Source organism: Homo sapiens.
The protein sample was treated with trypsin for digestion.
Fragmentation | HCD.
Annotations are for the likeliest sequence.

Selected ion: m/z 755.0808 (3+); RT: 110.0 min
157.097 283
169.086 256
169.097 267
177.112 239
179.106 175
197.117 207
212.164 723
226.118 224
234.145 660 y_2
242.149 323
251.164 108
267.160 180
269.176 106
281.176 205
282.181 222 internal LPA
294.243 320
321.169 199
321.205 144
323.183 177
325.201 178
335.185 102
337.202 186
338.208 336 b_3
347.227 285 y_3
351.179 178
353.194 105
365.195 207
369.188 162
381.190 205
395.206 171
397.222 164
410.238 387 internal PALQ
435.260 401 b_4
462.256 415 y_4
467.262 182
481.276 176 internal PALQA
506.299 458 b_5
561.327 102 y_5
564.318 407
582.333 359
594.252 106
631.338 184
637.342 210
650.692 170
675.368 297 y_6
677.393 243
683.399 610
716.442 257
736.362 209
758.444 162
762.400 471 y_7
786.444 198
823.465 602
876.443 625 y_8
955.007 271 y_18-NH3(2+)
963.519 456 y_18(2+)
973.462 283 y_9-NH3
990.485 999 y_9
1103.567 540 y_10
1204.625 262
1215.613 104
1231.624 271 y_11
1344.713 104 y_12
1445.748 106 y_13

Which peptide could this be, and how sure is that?
[-17.0265]-QLLPALQATLQLNNSNVDISK 0.99

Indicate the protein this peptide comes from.
WW domain-containing adapter protein with coiled-coil (WAC, Q9BTA9), residues 365 to 385.

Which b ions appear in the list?
b3, b4 and b5.